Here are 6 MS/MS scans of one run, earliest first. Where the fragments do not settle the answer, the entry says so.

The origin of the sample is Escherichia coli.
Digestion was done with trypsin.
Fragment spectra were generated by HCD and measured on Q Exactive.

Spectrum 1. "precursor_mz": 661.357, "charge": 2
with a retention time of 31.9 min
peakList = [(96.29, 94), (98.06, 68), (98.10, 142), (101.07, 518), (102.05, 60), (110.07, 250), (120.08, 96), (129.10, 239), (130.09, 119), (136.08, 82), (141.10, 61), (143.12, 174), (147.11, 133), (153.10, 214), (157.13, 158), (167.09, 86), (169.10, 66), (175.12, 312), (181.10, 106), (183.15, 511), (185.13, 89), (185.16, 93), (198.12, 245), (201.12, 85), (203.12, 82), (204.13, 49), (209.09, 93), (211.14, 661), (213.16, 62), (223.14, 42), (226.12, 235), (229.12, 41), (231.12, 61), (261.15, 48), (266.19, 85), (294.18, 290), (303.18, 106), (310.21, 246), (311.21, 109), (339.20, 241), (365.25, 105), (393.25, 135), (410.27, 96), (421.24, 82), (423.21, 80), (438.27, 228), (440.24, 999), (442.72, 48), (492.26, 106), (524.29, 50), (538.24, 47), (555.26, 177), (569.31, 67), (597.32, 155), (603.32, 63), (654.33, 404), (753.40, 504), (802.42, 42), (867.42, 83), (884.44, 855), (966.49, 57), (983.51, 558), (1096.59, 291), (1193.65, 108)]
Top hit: (cam)-APLVMVVDHQR [85%]; or anything else [15%]
Modified residues: carbamidomethylation on the N-terminus
Molecular formula: C57H96N18O16S
Protein match: NADH-quinone oxidoreductase subunit G (nuoG, Q8XCX2)
Position in protein: 587-597
Species: Escherichia coli
Residues the ladder does not order: none
Ions assigned:
- 101.07: a1
- 110.07: Imm-H
- 175.12: y1
- 183.15: PL-CO internal
- 185.16: LV-CO internal
- 198.12: a2
- 203.12: VM-CO internal
- 211.14: PL internal
- 213.16: LV internal
- 226.12: b2
- 231.12: VM internal
- 303.18: y2
- 310.21: PLV internal
- 311.21: a3
- 339.20: b3
- 410.27: a4
- 423.21: y3-NH3
- 438.27: b4
- 440.24: y3
- 442.72: y7 2+
- 492.26: y8 2+
- 538.24: y4-NH3
- 555.26: y4
- 569.31: b5
- 597.32: y10 2+
- 654.33: y5
- 753.40: y6
- 867.42: y7-NH3
- 884.44: y7
- 983.51: y8
- 1096.59: y9
- 1193.65: y10

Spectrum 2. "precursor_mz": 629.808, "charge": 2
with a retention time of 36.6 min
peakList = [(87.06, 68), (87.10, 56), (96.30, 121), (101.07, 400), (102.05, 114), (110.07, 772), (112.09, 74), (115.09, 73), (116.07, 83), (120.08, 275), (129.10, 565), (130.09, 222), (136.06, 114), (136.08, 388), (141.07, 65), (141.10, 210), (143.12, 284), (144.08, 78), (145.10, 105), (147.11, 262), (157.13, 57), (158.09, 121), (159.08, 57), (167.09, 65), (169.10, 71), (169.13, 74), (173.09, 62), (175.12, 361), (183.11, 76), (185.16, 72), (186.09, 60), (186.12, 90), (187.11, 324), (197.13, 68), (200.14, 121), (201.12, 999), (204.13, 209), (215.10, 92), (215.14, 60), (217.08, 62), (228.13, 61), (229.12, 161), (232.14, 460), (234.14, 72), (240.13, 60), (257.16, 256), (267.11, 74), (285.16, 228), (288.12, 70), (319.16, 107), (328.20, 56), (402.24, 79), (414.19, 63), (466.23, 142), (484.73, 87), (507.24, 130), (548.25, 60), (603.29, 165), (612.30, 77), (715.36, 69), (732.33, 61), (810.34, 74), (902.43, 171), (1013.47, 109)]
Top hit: DIQGLEHFD(cam)K [65%]; or DIQGLEHFDK(cam) [5%]; or anything else [30%]
Ions assigned under the best match:
- 101.07: Imm-Q
- 102.05: Imm-E
- 110.07: Imm-H
- 120.08: Imm-F
- 129.10: y1-H2O
- 130.09: y1-NH3
- 147.11: y1
- 201.12: a2
- 229.12: b2
- 319.16: y2
- 414.19: b4
- 466.23: y3
- 507.24: y8-NH3 2+
- 603.29: y4
- 732.33: y5
- 902.43: y7
- 1013.47: y8-NH3

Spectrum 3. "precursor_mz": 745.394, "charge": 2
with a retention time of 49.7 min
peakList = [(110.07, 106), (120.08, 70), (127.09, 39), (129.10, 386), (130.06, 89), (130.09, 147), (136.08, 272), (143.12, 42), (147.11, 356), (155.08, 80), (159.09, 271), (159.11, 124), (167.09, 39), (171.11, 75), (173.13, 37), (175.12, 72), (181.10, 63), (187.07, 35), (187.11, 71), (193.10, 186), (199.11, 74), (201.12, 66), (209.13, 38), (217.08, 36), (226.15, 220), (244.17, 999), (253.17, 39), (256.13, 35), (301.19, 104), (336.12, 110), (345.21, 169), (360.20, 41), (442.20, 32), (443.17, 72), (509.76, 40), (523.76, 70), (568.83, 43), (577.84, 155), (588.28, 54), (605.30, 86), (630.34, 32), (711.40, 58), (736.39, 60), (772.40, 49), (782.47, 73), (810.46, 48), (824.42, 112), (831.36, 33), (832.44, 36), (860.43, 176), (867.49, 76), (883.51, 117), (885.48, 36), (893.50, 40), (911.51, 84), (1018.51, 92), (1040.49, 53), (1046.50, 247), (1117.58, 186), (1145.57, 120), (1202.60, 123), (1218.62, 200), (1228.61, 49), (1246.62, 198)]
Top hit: (cam)-YDLRPSAWVTPK [70%]; or anything else [30%]
Ions assigned:
- 129.10: y1-H2O
- 130.09: y1-NH3
- 136.08: Imm-Y
- 147.11: y1
- 159.09: Imm-W
- 171.11: TP-CO internal
- 173.13: VT-CO internal
- 181.10: TP-H2O internal
- 193.10: a1
- 199.11: TP internal
- 201.12: VT internal
- 226.15: y2-H2O
- 244.17: y2
- 256.13: PSA internal
- 336.12: b2
- 345.21: y3
- 442.20: PSAW internal
- 523.76: b8 2+
- 568.83: y10-H2O 2+
- 577.84: y10 2+
- 588.28: b4-NH3
- 605.30: b4
- 736.39: p-H2O 2+
- 860.43: b7
- 885.48: y8
- 1018.51: a8
- 1046.50: b8
- 1117.58: a9
- 1145.57: b9
- 1218.62: a10
- 1228.61: b10-H2O
- 1246.62: b10

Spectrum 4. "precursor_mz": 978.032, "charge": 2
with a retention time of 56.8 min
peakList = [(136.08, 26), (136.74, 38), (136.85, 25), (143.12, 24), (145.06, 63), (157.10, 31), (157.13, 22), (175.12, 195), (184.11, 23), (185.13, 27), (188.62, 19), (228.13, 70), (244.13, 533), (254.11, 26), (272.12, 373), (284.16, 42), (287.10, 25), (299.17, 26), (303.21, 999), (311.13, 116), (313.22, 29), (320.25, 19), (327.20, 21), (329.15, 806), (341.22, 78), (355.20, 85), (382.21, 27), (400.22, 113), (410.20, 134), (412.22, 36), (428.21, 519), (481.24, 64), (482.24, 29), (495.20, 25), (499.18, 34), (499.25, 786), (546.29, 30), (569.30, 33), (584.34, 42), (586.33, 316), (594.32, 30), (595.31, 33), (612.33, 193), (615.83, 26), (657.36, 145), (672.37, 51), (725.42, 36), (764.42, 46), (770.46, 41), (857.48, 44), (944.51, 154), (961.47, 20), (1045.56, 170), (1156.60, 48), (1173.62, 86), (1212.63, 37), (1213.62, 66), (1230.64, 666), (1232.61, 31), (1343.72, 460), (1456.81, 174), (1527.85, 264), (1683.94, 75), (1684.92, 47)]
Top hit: (cam)-DVGVAIIGQTSSLAPADKR [35%]; or D(cam)VGVAIIGQTSSLAPADKR [20%]; or anything else [45%]
Ions assigned under the best match:
- 145.06: a1
- 157.10: VG internal
- 157.13: AI-CO internal
- 175.12: y1
- 185.13: AI internal
- 228.13: GVA internal
- 244.13: a2
- 254.11: b2-H2O
- 272.12: b2
- 299.17: IGQ internal
- 303.21: y2
- 311.13: b3-H2O
- 327.20: VGVA internal
- 329.15: b3
- 341.22: GVAI internal
- 400.22: a4
- 410.20: b4-H2O
- 412.22: PADK internal
- 428.21: b4
- 481.24: b5-H2O
- 499.25: b5
- 569.30: y5-NH3
- 584.34: a6
- 586.33: y5
- 594.32: b6-H2O
- 612.33: b6
- 615.83: y12 2+
- 657.36: y6
- 672.37: y13 2+
- 725.42: b7
- 764.42: y15 2+
- 770.46: y7
- 857.48: y8
- 944.51: y9
- 1045.56: y10
- 1156.60: y11-NH3
- 1173.62: y11
- 1212.63: y12-H2O
- 1213.62: y12-NH3
- 1230.64: y12
- 1343.72: y13
- 1456.81: y14
- 1527.85: y15
- 1683.94: y17

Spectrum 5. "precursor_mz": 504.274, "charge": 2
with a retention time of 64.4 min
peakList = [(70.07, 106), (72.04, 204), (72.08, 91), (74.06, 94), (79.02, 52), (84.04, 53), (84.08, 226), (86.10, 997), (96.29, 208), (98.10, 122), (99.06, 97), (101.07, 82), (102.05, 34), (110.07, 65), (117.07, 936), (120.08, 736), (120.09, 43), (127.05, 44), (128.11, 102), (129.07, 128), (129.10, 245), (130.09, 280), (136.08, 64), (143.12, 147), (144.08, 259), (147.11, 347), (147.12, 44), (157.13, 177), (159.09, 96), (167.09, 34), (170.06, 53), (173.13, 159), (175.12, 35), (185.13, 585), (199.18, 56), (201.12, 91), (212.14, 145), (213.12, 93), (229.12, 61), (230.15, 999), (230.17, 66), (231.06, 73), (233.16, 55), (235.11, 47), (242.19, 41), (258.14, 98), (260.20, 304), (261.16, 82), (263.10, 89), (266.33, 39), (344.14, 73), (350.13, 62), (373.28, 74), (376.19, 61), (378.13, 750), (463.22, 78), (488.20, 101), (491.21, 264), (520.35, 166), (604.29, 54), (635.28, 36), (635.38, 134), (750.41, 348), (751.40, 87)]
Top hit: (cam)-SLDDFLIK [75%]; or anything else [25%]
Ions assigned:
- 84.08: Imm-K-NH3
- 86.10: Imm-L/I
- 117.07: a1
- 120.08: Imm-F
- 129.10: y1-H2O
- 130.09: y1-NH3
- 147.11: y1
- 201.12: LD-CO internal
- 229.12: LD internal
- 230.15: a2
- 231.06: DD internal
- 233.16: FL-CO internal
- 235.11: DF-CO internal
- 242.19: y2-H2O
- 258.14: b2
- 260.20: y2
- 261.16: FL internal
- 263.10: DF internal
- 344.14: LDD internal
- 373.28: y3
- 376.19: DFL internal
- 378.13: DDF internal
- 488.20: b4
- 491.21: LDDF internal
- 520.35: y4
- 635.28: b5
- 635.38: y5
- 750.41: y6

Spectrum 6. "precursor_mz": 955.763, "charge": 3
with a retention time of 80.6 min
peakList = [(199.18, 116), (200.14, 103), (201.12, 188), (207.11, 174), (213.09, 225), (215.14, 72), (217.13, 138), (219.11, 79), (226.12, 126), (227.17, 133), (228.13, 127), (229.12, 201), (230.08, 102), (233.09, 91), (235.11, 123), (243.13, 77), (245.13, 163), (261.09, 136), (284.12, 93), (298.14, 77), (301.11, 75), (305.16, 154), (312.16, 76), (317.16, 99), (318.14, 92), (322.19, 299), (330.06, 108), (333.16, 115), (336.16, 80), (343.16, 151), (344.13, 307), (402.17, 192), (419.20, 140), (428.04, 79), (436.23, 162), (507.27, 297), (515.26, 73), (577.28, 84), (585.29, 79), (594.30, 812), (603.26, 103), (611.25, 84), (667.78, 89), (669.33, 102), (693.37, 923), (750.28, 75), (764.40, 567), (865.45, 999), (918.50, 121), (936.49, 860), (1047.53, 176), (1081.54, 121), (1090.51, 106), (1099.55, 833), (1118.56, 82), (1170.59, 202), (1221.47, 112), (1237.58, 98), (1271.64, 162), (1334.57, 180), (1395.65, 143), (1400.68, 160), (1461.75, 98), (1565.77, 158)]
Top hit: VEC(gsh)LELDNLMETAYATAVSANFR [85%]; or anything else [15%]
Modified residues: glutathionylation on C3
Molecular formula: C120H189N31O44S3
Protein match: Succinate dehydrogenase flavoprotein subunit (sdhA, P0AC43)
Position in protein: 511-533
Species: Escherichia coli
Residues the ladder does not order: V1-E2, C3-L4, E5-N8, F22-R23
Ions assigned:
- 200.14: NL-CO internal
- 201.12: a2
- 207.11: AY-CO internal
- 215.14: LE-CO internal
- 228.13: NL internal
- 229.12: b2
- 230.08: DN internal
- 233.09: ME-CO internal
- 235.11: AY internal
- 243.13: LE internal
- 261.09: ME internal
- 305.16: y2-NH3
- 318.14: TAY-H2O internal
- 322.19: y2
- 333.16: ANF internal
- 336.16: TAY internal
- 343.16: LDN internal
- 419.20: y3-NH3
- 436.23: y3
- 507.27: y4
- 577.28: y5-NH3
- 594.30: y5
- 693.37: y6
- 750.28: b4
- 764.40: y7
- 865.45: y8
- 936.49: y9
- 1081.54: y10-H2O
- 1099.55: y10
- 1170.59: y11
- 1221.47: b8
- 1271.64: y12
- 1334.57: b9
- 1400.68: y13